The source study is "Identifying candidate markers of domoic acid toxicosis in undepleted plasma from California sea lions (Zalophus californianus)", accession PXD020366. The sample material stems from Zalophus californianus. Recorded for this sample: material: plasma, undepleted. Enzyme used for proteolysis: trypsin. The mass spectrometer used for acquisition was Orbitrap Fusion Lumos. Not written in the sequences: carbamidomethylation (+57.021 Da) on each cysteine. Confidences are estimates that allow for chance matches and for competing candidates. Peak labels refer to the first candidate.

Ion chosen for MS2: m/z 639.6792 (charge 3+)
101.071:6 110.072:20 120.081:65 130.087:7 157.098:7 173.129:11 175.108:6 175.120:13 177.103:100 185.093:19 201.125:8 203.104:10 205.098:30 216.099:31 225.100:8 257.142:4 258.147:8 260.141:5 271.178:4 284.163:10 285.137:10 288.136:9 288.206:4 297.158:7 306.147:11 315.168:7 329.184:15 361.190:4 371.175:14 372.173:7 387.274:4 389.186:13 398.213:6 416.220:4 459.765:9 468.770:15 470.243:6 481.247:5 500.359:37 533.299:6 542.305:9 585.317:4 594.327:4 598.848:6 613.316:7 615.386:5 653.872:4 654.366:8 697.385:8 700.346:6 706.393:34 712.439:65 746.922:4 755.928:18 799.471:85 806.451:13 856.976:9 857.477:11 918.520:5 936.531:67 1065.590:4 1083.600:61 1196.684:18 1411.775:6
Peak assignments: y1 +R = 175.12, y2 +I = 288.21, y3 +V = 387.27, y4 +L = 500.36, y5 +D = 615.39, y6 +P = 712.44, y7 +S = 799.47, y8 +H = 936.53, y8^2 = 468.77, y9 +F = 1083.60, y9^2 = 542.31, y10 +I = 1196.68, y10^2 = 598.85, y12 +SQ = 1411.78, y12^2 = 706.39, y13^2 +V = 755.93, y14^2 +T = 806.45, y15^2 +T = 856.98, b2 +GF = 205.10, b3 +T = 306.15, y2-17 = 271.18, y8-18 = 918.52, y8-18^2 = 459.77, y9-18 = 1065.59, y9-18^2 = 533.30, y11-18^2 = 653.87, y11-17^2 = 654.37, y12-18^2 = 697.39, y13-18^2 = 746.92, b3-18 = 288.14, b4-18 = 389.19, b13-18^2 = 700.35, a2 = 177.10, int. SP-28 = 157.10, int. TV-28 = 173.13, int. TT-28 = 175.11, int. SP = 185.09, int. TV = 201.13, int. TT = 203.10, int. SQ = 216.10, int. HS = 225.10, int. FH-28 = 257.14, int. FH = 285.14, int. VSQ-18 = 297.16, int. VSQ = 315.17, int. SQI = 329.18, int. TVSQ = 416.22, imm. Q = 101.07, imm. H = 110.07, imm. F = 120.08, y15^2 M+1 = 857.48
Candidates:
1. GFTTVSQIFHSPDLVIR (high, 99%)
PTMs: none
Chemical formula: C88H137N23O25
Backbone bonds with an ion: 14 of 16
Protein: Plasma protease C1 inhibitor (SERPING1, A0A6J2BVP3)
Species: Zalophus californianus
Neutral mass: 1916.016 Da